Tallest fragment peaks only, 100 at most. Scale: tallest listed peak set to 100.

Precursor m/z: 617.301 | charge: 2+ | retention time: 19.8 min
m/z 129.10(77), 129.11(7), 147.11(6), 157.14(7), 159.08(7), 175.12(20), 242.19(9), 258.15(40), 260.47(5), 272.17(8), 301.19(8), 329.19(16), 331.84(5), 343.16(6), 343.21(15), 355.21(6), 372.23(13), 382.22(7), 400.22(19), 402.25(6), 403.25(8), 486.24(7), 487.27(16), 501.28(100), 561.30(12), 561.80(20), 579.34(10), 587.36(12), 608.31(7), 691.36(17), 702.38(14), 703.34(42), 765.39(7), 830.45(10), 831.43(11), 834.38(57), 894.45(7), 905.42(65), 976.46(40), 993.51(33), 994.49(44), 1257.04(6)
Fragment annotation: 175.12 y1 +R | 501.28 y5 | 703.34 y7 +SD | 834.38 y8 +M | 905.42 y9 +A | 976.46 y10 +A | 258.15 b3 +SGL | 329.19 b4 +A | 400.22 b5 +A | 382.22 b5-H2O | 301.19 a4 | 372.23 a5 | 608.31 p-H2O++ | 159.08 internal TG | 129.11 immonium R
Assignment: SGLAAMSDPATGR
Confidence in the match: almost certain
Modifications: none; Chemical formula: C49H84N16O19S; Monoisotopic mass: 1232.5819 Da; Share of listed intensity explained: 54%; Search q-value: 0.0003; Protein match: Sensory/regulatory protein RpfC (C3Y92_08115, A0A4P6HJY6); Position in protein: 302-314; Order not shown by the fragments: S1-L3, S7-D8, P9-G12

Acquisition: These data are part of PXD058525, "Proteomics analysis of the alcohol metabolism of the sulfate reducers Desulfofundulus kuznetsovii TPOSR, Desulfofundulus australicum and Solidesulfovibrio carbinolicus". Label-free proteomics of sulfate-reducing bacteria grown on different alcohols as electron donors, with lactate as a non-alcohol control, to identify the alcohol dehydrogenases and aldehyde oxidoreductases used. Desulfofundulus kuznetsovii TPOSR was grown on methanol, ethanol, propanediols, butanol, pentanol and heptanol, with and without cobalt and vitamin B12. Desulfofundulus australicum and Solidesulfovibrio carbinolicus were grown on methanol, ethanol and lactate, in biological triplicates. Sample conditions: material: cells; genotype: wild type; treatment: electron donor: methanol; dose: 20 mM; medium: sulfate basal medium with cobalt and vitamin B12; time: mid-exponential phase. Peptides were generated by digestion with trypsin. MS2 spectra: HCD, acquired on Orbitrap Exploris 480.